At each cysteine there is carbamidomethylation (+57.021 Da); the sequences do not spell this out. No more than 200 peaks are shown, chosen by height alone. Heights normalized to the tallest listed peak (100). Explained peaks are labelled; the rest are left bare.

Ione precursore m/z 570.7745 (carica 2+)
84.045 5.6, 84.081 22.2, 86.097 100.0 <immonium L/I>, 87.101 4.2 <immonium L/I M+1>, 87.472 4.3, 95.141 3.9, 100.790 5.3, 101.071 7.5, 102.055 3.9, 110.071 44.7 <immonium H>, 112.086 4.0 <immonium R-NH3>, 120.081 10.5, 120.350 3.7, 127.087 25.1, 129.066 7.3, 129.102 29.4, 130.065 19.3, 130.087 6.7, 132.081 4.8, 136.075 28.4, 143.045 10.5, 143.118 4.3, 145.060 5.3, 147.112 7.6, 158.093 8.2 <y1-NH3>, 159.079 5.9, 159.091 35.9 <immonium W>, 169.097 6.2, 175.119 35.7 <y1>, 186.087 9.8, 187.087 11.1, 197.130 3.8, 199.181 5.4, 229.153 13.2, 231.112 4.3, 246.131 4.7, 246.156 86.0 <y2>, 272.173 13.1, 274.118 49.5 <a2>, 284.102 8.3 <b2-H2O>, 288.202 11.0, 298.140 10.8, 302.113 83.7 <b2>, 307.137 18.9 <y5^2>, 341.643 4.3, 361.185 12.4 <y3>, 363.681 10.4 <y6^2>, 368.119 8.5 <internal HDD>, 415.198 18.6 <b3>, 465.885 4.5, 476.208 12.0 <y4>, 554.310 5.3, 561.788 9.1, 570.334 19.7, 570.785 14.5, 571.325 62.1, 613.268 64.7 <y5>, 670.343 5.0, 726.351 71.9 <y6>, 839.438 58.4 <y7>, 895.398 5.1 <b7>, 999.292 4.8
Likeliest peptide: DWLLHDDAR (prob. 99%)
Modifications: none
Elemental formula: C50H73N15O16
Monoisotopic mass: 1139.5360 Da
Error: -1.3 ppm
Explained intensity: 63%
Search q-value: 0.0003
Precursor neutral mass: 1139.534 Da
Order taken from the database: D1-W2

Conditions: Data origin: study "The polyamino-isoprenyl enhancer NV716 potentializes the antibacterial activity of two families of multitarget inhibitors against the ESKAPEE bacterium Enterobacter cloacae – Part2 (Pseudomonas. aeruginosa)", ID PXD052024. The sample was obtained from Pseudomonas aeruginosa BWHPSA046. Recorded for this sample: strain: PAO1; material: total cell lysate; extract: streptavidin enrichment of desthiobiotin-clicked proteins. Peptides were generated by digestion with trypsin. Acquisition was done on Q Exactive Plus. The peak lists were processed by MaxQuant, which moves fragments of known charge to their 1+ m/z.